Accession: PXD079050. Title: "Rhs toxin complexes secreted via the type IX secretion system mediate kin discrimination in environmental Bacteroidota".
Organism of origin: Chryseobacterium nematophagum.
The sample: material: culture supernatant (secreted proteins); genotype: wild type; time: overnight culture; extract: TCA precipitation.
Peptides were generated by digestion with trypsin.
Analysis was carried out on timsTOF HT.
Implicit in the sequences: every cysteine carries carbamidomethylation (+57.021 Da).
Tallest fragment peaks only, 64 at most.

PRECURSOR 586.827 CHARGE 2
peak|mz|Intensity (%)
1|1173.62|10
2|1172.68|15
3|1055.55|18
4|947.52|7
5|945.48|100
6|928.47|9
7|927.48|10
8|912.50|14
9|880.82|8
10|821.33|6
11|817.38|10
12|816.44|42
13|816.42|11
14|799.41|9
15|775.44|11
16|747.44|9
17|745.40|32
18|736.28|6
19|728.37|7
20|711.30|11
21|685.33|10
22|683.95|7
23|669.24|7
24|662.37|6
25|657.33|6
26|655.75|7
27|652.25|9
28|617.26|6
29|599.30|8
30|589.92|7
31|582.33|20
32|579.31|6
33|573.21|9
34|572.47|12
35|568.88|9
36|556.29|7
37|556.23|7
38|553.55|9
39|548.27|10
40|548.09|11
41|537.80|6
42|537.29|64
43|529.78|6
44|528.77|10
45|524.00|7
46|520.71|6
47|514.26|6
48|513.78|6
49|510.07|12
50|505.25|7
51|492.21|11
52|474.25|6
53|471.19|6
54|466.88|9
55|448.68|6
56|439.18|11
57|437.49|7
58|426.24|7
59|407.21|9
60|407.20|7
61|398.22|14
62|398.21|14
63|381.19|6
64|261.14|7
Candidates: {"VKEAYAIHNK": "99%"}
Theoretical neutral mass: 1171.6350 Da
Intensity explained: 49%
Backbone bonds with an ion: 8 of 9
From protein: 4-hydroxy-tetrahydrodipicolinate synthase (dapA, A0A3M7LAL7)
Residues: 228-237
Organism: Chryseobacterium nematophagum
Precursor neutral mass: 1171.639 Da
Ions assigned:
y3-NH3 381.19
y3 398.22
b9-NH3++ 505.25
b9++ 513.78
y9-NH3++ 528.77
y9++ 537.29
y5 582.33
y6-NH3 728.37
y6 745.40
b7 775.44
y7-NH3 799.41
y7 816.44
b8 912.50
y8-H2O 927.48
y8-NH3 928.47
y8 945.48
y9-H2O 1055.55